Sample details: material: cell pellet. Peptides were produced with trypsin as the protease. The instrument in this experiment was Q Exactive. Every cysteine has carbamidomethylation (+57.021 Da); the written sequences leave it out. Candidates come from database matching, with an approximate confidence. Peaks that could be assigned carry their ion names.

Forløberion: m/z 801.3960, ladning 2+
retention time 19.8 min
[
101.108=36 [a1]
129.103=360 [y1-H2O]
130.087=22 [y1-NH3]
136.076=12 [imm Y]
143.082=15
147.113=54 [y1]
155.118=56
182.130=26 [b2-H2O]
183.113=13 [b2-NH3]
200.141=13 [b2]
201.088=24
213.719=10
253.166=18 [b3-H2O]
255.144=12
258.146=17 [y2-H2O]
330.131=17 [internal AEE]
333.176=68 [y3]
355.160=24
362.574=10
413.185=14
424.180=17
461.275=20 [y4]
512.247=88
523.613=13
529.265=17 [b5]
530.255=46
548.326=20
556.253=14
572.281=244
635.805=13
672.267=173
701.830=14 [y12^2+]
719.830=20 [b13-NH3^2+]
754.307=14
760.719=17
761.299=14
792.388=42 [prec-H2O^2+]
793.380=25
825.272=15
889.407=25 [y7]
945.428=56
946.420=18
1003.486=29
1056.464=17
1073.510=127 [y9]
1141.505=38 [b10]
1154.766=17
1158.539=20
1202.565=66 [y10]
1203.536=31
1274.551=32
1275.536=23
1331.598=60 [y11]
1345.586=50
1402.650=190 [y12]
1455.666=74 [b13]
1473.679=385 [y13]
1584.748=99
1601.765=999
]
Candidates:
1) KAAEEALYNEKGEK plus a sodium ion in place of a proton (+21.982 Da), site not determined (0.90)
Observed mass: 1600.777 Da